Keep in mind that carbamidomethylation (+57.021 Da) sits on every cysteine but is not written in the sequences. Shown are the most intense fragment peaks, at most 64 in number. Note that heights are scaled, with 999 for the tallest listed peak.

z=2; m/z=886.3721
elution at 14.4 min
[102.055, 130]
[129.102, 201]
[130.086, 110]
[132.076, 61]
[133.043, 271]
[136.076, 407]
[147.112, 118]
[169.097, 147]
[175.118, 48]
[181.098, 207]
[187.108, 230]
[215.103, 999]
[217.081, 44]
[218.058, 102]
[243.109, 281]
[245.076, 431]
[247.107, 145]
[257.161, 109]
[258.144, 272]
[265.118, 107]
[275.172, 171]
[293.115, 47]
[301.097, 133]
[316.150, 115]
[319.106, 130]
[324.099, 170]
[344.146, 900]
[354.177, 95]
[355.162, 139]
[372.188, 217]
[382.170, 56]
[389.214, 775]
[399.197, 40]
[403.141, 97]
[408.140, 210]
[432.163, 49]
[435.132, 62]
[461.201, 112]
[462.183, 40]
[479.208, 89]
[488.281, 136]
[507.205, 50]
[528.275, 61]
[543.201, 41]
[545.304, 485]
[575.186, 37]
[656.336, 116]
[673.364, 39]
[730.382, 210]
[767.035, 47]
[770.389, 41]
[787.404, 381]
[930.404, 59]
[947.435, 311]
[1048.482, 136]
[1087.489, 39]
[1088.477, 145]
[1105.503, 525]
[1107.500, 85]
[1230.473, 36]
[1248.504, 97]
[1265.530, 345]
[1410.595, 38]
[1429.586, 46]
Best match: VDEYCGTCGGQGVNQK 0.99
Modified residues: only the fixed ones
Theoretical neutral mass: 1770.7301 Da
Precursor mass error: -0.3 ppm
Intensity explained: 86%
Bond coverage: 14 of 15
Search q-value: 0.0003
Source protein: Molecular chaperone DnaJ (PTTT1_LOCUS7424, A0A8J9S3G5)
Measured neutral mass: 1770.730 Da
Identified fragments: 147.112 = y(1), 275.172 = y(2), 389.214 = y(3), 488.281 = y(4), 545.304 = y(5), 673.364 = y(6), 730.382 = y(7), 787.404 = y(8), 947.435 = y(9), 1048.482 = y(10), 1105.503 = y(11), 1265.530 = y(12), 215.103 = b(2), 344.146 = b(3), 507.205 = b(4), 129.102 = y(1)-18, 130.086 = y(1)-17, 257.161 = y(2)-18, 258.144 = y(2)-17, 372.188 = y(3)-17, 528.275 = y(5)-17, 656.336 = y(6)-17, 930.404 = y(9)-17, 1087.489 = y(11)-18, 1088.477 = y(11)-17, 1248.504 = y(12)-17, 1410.595 = y(13)-18, 187.108 = a(2), 316.150 = a(3), 217.081 = int(DE-28), 218.058 = int(CG), 243.109 = int(NQ), 245.076 = int(DE), 265.118 = int(EY-28), 293.115 = int(EY), 301.097 = int(CGT-18), 319.106 = int(CGT), 324.099 = int(YC), 399.197 = int(QGVN), 403.141 = int(CGGQ), 408.140 = int(DEY), 102.055 = E immonium, 133.043 = C(cam) immonium, 136.076 = Y immonium

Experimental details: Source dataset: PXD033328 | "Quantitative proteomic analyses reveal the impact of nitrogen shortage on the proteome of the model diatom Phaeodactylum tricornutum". Species: Phaeodactylum tricornutum. Sample conditions: strain: Pt1 CCMP2561; material: cells; time: 7 days. Protein digestion was performed with trypsin. Spectra were recorded on Q Exactive HF using HCD fragmentation.